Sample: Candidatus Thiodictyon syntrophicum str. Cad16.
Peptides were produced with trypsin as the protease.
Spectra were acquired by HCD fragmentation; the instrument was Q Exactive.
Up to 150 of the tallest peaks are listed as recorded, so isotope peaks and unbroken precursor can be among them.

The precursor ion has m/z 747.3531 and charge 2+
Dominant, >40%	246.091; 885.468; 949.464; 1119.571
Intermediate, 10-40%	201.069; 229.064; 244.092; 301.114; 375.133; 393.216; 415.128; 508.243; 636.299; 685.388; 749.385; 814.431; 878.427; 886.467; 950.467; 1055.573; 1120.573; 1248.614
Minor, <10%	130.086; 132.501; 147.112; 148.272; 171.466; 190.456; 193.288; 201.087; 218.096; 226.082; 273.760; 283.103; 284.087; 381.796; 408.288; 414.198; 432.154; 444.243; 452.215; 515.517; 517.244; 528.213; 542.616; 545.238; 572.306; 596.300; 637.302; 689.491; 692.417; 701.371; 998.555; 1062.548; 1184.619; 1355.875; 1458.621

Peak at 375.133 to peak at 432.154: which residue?
It works out to 57.021, which fits glycine (G) (residue mass 57.021).

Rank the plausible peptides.
MNEGLAEIQDM[Oxidation]VK (confidence 0.99)

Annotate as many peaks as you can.
130.086 is y1-NH3; 147.112 is y1; 201.087 is int(AE); 218.096 is a2; 226.082 is int(NE-H2O); 229.064 is b2-NH3; 244.092 is int(NE); 246.091 is b2; 283.103 is int(NEG-H2O); 301.114 is int(NEG); 375.133 is b3; 393.216 is y3; 414.198 is int(NEGL); 415.128 is b4-NH3; 432.154 is b4; 444.243 is y4-CH4SO; 508.243 is y4; 517.244 is a5; 528.213 is b5-NH3; 545.238 is b5; 572.306 is y5-CH4SO; 636.299 is y5; 637.302 is y5 iso1; 685.388 is y6-CH4SO; 749.385 is y6; 814.431 is y7-CH4SO; 878.427 is y7; 885.468 is y8-CH4SO; 886.467 is y8-CH4SO iso1; 949.464 is y8; 950.467 is y8 iso1; 998.555 is y9-CH4SO; 1055.573 is y10-CH4SO; 1062.548 is y9; 1119.571 is y10; 1120.573 is y10 iso1; 1184.619 is y11-CH4SO; 1248.614 is y11

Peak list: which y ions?
y1, y3, y4, y5, y6, y7, y8, y9, y10 and y11.

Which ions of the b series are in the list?
b2, b3, b4 and b5.

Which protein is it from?
Phasin domain-containing protein (THSYN_06765, A0A2K8U534), residues 125 to 137.